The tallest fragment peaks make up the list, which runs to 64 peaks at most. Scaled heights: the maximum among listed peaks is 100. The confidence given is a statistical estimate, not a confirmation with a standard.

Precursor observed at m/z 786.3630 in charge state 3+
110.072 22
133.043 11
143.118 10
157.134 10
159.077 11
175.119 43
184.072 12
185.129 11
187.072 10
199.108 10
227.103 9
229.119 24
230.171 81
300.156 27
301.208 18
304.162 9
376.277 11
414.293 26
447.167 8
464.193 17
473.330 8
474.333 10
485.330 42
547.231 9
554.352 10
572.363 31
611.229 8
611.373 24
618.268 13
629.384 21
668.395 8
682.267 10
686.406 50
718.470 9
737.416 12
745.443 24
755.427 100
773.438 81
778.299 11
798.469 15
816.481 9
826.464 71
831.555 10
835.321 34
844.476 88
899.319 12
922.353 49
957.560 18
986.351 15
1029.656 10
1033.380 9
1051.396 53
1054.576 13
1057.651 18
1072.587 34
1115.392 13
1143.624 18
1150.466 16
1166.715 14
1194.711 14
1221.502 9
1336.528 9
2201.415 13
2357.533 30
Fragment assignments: y1+ 175.119; y2+ 304.162; y3+ 464.193; y4+ 611.229; y5+ 682.267; y7+ 899.319; y8+ 986.351; y9+ 1115.392; b1+ 301.208; b2+ 414.293; b3+ 485.330; b4+ 572.363; b5+ 629.384; b6+ 686.406; b7+ 773.438; b8+ 844.476; b9+ 957.560; b10+ 1072.587; b11+ 1143.624; y3-NH3+ 447.167; y4-CH4SO+ 547.231; y5-CH4SO+ 618.268; y6-CH4SO+ 778.299; y7-CH4SO+ 835.321; y8-CH4SO+ 922.353; y9-CH4SO+ 1051.396; y10-CH4SO+ 1150.466; y11-CH4SO+ 1221.502; y12-CH4SO+ 1336.528; b4-H2O+ 554.352; b5-H2O+ 611.373; b6-H2O+ 668.395; b7-H2O+ 755.427; b8-H2O+ 826.464; b10-H2O+ 1054.576; a7+ 745.443; a8+ 816.481; int. LA-CO 157.134; int. AS 159.077; int. LA 185.129; int. DA 187.072; int. LD 229.119; int. ALD 300.156; immonium C(cam) 133.043; cleaved tag 230.171
Proposed peptides: {"[TMT6plex]-ALASGGSALDAVESGC[Carbamidomethyl]AM[Oxidation]C[Carbamidomethyl]ER": 0.99}
Monoisotopic mass: 2356.0660 Da
Cleavages seen: 19 of 20
Source protein: N(4)-(beta-N-acetylglucosaminyl)-L-asparaginase (AGA, P20933)
Measured neutral mass: 2356.067 Da

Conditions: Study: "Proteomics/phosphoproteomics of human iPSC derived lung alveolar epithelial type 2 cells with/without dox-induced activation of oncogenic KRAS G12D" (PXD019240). Source organism: Homo sapiens. The proteins had been digested by trypsin. Spectra from Q Exactive HF-X. Charge deconvolution was applied to those fragments whose charge was readable.